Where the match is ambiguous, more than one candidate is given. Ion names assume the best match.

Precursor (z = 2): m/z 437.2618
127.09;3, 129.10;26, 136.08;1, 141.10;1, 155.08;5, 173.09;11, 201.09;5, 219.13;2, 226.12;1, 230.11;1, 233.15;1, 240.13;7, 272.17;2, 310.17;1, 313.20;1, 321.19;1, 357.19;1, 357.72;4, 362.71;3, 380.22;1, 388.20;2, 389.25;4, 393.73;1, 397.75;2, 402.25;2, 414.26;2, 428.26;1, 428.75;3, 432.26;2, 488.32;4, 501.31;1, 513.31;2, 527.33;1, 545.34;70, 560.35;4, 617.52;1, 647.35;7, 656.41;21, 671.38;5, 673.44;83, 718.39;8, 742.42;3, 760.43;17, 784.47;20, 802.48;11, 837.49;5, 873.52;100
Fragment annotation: 233.15 [y2+ +TL], 389.25 [y3+ +R], 488.32 [y4+ +V], 545.34 [y5+ +G], 673.44 [y6+ +K], 802.48 [y7+ +E], 201.09 [b2+ +AE], 321.19 [b6++], 742.42 [b7+ +T], 527.33 [y5-H2O+], 656.41 [y6-NH3+], 784.47 [y7-H2O+], 362.71 [b7-H2O++], 173.09 [a2+], 428.26 [precursor-H2O++], 428.75 [precursor-NH3++], 873.52 [precursor+], 313.20 [int. GVR]
Rank 1: AEKGVRTL (0.99)
PTMs: none
Monoisotopic mass: 872.5080 Da
Mass error: +1.2 ppm
Matched intensity: 75%
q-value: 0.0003
From protein: Perilipin-3 (PLIN3, O60664)
Protein's organism: Homo sapiens
Order not fixed by the main ion series: none

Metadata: The biological source of the sample is Homo sapiens. The sample: material: primary tumor tissue (large intestine); clinical group: colorectal adenocarcinoma; extract: HLA class I peptides (W6/32 immunoprecipitation). Undigested sample; no protease applied. Instrument: Orbitrap Ascend.